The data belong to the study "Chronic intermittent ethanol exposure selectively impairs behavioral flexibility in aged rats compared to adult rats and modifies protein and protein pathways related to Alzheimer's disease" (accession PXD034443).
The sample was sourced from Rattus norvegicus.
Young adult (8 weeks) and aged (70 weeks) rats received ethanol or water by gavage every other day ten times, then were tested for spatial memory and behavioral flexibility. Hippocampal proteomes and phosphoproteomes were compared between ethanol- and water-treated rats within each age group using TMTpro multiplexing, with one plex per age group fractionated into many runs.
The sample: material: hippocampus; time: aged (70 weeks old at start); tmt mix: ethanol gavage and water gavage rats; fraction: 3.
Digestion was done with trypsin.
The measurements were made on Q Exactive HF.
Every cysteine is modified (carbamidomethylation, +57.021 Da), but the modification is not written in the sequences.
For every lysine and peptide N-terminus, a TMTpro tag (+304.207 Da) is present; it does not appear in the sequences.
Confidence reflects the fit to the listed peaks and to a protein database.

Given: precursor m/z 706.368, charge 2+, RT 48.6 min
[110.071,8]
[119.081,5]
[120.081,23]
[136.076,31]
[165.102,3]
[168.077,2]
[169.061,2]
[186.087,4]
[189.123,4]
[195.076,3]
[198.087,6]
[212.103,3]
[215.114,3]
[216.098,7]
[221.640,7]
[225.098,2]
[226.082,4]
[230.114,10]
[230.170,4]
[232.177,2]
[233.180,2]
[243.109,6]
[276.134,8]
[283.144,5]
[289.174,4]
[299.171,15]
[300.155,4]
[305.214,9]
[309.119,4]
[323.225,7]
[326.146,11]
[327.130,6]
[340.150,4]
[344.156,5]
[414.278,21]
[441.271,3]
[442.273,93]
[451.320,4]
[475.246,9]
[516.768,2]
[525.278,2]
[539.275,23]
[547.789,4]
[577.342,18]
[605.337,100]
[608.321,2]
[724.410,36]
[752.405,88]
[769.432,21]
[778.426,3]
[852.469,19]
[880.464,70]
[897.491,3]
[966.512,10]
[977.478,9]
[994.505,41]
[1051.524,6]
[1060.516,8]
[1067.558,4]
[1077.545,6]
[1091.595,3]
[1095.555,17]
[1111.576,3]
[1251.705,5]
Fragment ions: 189.123 (y2 +GL) | 442.273 (b1 +H) | 605.337 (b2 +Y) | 752.405 (b3 +F) | 880.464 (b4 +Q) | 994.505 (b5 +N) | 1095.555 (b6 +T) | 299.171 (y3-H2O) | 300.155 (y3-NH3) | 977.478 (b5-NH3) | 1077.545 (b6-H2O) | 539.275 (b6-H2O++) | 414.278 (a1) | 577.342 (a2) | 724.410 (a3) | 852.469 (a4) | 966.512 (a5) | 1067.558 (a6) | 186.087 (int(QG)) | 198.087 (int(NT-H2O)) | 212.103 (int(TQ-H2O)) | 215.114 (int(QN-CO)) | 216.098 (int(NT)) | 230.114 (int(TQ)) | 243.109 (int(QN)) | 276.134 (int(FQ)) | 326.146 (int(QNT-H2O)) | 344.156 (int(QNT)) | 110.071 (imm. H) | 120.081 (imm. F) | 136.076 (imm. Y) | 305.214 (tag ion)
Best hit: HYFQNTQGL
ID confidence: very high
PTMs: only the fixed ones
Elemental formula: C58[13C]7H95N15[15N]2O18
Monoisotopic mass: 1410.7217 Da
Intensity explained: 83%
Backbone bonds with an ion: 7 of 8
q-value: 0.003
Precursor neutral mass: 1410.721 Da
Termini: one end was not made by the enzyme